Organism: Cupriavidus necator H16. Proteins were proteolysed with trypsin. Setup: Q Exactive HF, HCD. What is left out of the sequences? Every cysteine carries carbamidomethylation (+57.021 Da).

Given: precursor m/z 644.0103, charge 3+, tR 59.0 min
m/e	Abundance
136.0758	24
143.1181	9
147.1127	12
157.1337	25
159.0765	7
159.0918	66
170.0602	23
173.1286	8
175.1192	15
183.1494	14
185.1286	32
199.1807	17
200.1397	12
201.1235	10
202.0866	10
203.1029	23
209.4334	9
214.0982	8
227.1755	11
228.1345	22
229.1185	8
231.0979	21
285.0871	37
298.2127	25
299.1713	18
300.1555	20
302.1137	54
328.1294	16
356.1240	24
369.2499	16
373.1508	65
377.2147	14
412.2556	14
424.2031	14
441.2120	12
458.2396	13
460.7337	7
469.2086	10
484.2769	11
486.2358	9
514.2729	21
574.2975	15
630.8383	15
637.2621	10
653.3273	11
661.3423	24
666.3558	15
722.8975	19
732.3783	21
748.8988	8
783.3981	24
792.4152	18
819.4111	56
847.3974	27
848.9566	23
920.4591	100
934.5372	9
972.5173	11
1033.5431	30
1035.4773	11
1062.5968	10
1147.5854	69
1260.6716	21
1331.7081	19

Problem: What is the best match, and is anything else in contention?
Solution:
1. WDAIIAINLTSAFHTTR (firm)

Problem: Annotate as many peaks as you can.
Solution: 175.1192 y1, 377.2147 y3, 514.2729 y4, 661.3423 y5, 732.3783 y6, 819.4111 y7, 920.4591 y8, 460.7337 y8++, 1033.5431 y9, 1147.5854 y10, 574.2975 y10++, 1260.6716 y11, 630.8383 y11++, 1331.7081 y12, 666.3558 y12++, 722.8975 y13++, 302.1137 b2, 373.1508 b3, 486.2358 b4, 458.2396 a4, 157.1337 internal AI-CO, 159.0765 internal SA, 185.1286 internal AI, 199.1807 internal II-CO, 200.1397 internal IN-CO, 203.1029 internal TT, 227.1755 internal II, 228.1345 internal IN, 298.2127 internal AII, 299.1713 internal AIN, 300.1555 internal DAI, 369.2499 internal AIIA, 412.2556 internal IAIN, 159.0918 imm. W